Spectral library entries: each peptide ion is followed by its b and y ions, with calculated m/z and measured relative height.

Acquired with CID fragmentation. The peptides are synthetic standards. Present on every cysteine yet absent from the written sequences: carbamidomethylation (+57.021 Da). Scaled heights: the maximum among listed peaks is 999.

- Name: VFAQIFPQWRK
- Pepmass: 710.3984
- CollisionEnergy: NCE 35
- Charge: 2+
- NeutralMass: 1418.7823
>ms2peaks
247.144: 110 <b2>, 303.214: 50 <y2>, 318.181: 50 <b3>, 357.706: 20 <y5²⁺>, 431.240: 40 <y6²⁺>, 446.240: 100 <b4>, 487.782: 50 <y7²⁺>, 489.293: 80 <y3>, 551.811: 100 <y8²⁺>, 559.324: 150 <b5>,
587.330: 430 <y9²⁺>, 617.352: 60 <y4>, 637.346: 40 <b10²⁺>, 660.864: 240 <y10²⁺>, 714.405: 130 <y5>, 803.445: 20 <b7>, 861.473: 999 <y6>, 931.504: 20 <b8>, 974.557: 370 <y7>, 1102.616: 100 <y8>,
1117.583: 30 <b9>, 1173.653: 110 <y9>, 1273.684: 30 <b10>

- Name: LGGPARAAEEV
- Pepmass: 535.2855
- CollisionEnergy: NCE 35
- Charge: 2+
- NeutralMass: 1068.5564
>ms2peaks
171.113: 20 <b2>, 228.134: 30 <b3>, 247.129: 80 <y2>, 276.666: 10 <b6²⁺>, 312.185: 20 <b7²⁺>, 347.703: 30 <b8²⁺>, 373.196: 10 <y7²⁺>, 376.171: 80 <y3>, 396.224: 20 <b5>, 412.225: 100 <b9²⁺>,
421.722: 130 <y8²⁺>, 447.209: 50 <y4>, 450.233: 270 <y9²⁺>, 476.746: 999 <b10²⁺>, 478.743: 100 <y10²⁺>, 518.246: 170 <y5>, 552.325: 100 <b6>, 623.362: 90 <b7>, 674.347: 50 <y6>, 694.399: 410 <b8>,
745.384: 270 <y7>, 823.442: 450 <b9>, 842.437: 40 <y8>, 899.458: 50 <y9>, 952.485: 130 <b10>, 956.480: 40 <y10>

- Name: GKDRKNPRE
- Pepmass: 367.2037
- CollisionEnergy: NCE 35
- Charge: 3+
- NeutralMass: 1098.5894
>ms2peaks
186.124: 50 <b2>, 293.177: 50 <b5²⁺>, 301.151: 60 <b3>, 350.198: 190 <b6²⁺>, 400.230: 340 <y6²⁺>, 401.214: 160 <y3>, 457.744: 999 <y7²⁺>, 476.775: 10 <b8²⁺>, 515.257: 40 <y4>, 585.347: 10 <b5>

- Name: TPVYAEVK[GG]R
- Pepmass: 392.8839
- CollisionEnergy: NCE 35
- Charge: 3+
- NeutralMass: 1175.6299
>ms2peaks
175.119: 70 <y1>, 199.108: 60 <b2>, 209.132: 30 <y2²⁺>, 258.666: 140 <y3²⁺>, 298.176: 30 <b3>, 323.188: 30 <y4²⁺>, 358.706: 20 <y5²⁺>, 417.257: 330 <y2>, 440.238: 90 <y6²⁺>, 461.239: 70 <b4>,
489.772: 250 <y7²⁺>, 501.766: 20 <b8²⁺>, 516.325: 140 <y3>, 532.277: 999 <b5>, 538.298: 210 <y8²⁺>, 645.368: 30 <y4>, 661.319: 200 <b6>, 716.405: 50 <y5>, 760.388: 20 <b7>, 879.468: 10 <y6>

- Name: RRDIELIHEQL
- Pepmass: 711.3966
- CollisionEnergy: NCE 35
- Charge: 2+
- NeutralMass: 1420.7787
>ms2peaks
260.160: 20 <y2>, 313.210: 153 <b2>, 335.685: 20 <b5²⁺>, 376.719: 82 <y6²⁺>, 392.227: 51 <b6²⁺>, 428.236: 112 <b3>, 441.240: 20 <y7²⁺>, 448.769: 92 <b7²⁺>, 517.299: 642 <b8²⁺>, 526.262: 377 <y4>,
541.320: 71 <b4>, 555.295: 10 <y9²⁺>, 581.820: 846 <b9²⁺>, 633.346: 92 <y10²⁺>, 639.346: 163 <y5>, 645.849: 999 <b10²⁺>, 670.363: 255 <b5>, 752.430: 173 <y6>, 783.447: 92 <b6>, 881.473: 92 <y7>,
896.531: 265 <b7>, 994.557: 449 <y8>, 1033.590: 51 <b8>, 1109.584: 112 <y9>, 1162.633: 10 <b9>, 1265.685: 20 <y10>